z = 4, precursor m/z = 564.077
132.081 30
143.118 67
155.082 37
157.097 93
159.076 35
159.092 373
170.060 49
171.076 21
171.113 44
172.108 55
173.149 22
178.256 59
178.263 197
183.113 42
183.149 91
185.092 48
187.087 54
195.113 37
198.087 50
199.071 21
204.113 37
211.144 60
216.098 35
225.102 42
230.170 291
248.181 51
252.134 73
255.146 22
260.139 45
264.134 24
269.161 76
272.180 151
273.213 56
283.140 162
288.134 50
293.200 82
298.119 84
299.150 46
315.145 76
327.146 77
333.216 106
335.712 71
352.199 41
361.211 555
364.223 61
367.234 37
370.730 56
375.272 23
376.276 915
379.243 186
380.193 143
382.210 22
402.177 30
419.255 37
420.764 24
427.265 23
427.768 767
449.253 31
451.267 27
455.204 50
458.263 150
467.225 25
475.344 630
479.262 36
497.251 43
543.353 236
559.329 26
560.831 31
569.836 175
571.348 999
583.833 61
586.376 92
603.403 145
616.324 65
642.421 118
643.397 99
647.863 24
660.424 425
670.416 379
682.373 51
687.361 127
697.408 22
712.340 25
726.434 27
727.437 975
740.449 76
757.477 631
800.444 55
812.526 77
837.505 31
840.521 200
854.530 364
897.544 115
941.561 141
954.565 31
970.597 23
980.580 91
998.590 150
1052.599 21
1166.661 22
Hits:
#1 [TMT6plex]-MPIVGLGTWQSPPGQVK[TMT6plex], high, 99%
Modified residues: a TMT 6/10/11-plex tag on the N-terminus and a TMT 6/10/11-plex tag on K17; Elemental formula: C98[13C]8H171N23[15N]2O26S; Calculated mass: 2252.2757 Da; Share of listed intensity explained: 82%; Protein match: Aldose reductase-related protein 2 (AKR1B8, O08782)
Explained peaks: {"143.118": "int(GL-CO)", "155.082": "int(PG)", "157.097": "int(VG)", "159.076": "int(GT)", "159.092": "immonium W", "171.113": "int(GL)", "183.149": "int(PI-CO)", "185.092": "int(SP)", "195.113": "int(PP)", "198.087": "int(QS-H2O)", "211.144": "int(PI)", "216.098": "int(QS)", "230.170": "intact tag", "252.134": "int(PPG)", "260.139": "int(TW-CO)", "283.140": "int(PGQ)", "288.134": "int(TW)", "315.145": "int(WQ)", "333.216": "a1", "361.211": "b1", "367.234": "int(PIVG)", "370.730": "y5-NH3++", "376.276": "y1", "379.243": "y5++", "380.193": "int(PPGQ)", "382.210": "int(PGQV)", "402.177": "int(WQS)", "419.255": "y6-NH3++", "427.768": "y6++", "458.263": "b2", "475.344": "y2", "479.262": "int(PPGQV)", "543.353": "a3", "571.348": "b3", "586.376": "y3-NH3", "603.403": "y3", "642.421": "a4", "643.397": "y4-NH3", "660.424": "y4", "670.416": "b4", "727.437": "b5", "740.449": "y5-NH3", "757.477": "y5", "812.526": "a6", "837.505": "y6-NH3", "840.521": "b6", "854.530": "y6", "897.544": "b7", "941.561": "y7", "970.597": "a8", "980.580": "b8-H2O", "998.590": "b8", "1052.599": "y8-NH3", "1166.661": "b9-H2O"}

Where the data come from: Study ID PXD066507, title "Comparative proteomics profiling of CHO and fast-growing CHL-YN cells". The material is from Cricetulus griseus. Conditions of this sample: tmt channels: CHO-K1-IgG cells, CHL-YN-IgG cells, lung tissue (triplicates); fraction: 23. Cleaved with trypsin. Spectra were recorded on Orbitrap Fusion Lumos using HCD fragmentation.